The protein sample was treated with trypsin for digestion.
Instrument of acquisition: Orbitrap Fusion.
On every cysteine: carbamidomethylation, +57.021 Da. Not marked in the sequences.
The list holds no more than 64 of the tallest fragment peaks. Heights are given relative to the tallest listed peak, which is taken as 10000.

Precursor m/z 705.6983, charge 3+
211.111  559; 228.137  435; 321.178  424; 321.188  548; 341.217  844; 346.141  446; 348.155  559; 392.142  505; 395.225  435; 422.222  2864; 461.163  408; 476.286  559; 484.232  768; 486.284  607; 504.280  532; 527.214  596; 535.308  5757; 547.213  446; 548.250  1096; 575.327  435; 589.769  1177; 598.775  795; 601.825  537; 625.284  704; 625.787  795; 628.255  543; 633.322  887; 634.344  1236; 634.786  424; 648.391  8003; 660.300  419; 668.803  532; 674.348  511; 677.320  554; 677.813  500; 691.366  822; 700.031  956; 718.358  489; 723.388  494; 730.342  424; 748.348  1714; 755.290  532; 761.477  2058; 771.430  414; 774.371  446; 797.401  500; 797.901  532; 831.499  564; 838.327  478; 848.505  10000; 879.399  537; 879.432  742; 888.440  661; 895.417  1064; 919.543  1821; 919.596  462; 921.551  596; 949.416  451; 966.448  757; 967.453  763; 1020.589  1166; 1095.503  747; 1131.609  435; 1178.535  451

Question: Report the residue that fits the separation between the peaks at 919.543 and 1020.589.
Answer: Between the peaks lies a gap of 101.046, matching threonine (T), for which the residue mass is 101.048.

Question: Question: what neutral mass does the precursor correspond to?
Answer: The neutral mass is 2114.073 Da, from (m/z − 1.00728) × 3.

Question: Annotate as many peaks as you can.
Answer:
b2	228.137
y3	321.178
b3	341.217
internal-FAE	348.155
internal-EDF	392.142
y4	422.222
a4	476.286
b4	504.280
y5	535.308
y11++	575.327
y12-H2O++	601.825
b5	633.322
y6	648.391
prec-NH3+++	700.031
b6-H2O	730.342
b6	748.348
y7	761.477
y15-H2O++	797.401
y15-NH3++	797.901
y8	848.505
y16-NH3++	879.432
b7	895.417
y9	919.543
b8-NH3	949.416
b8	966.448
b8 iso1	967.453
y10	1020.589
b9	1095.503
y11-H2O	1131.609
b10-H2O	1178.535

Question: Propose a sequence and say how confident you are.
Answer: LNIYEDFAETASIILTSSK, confident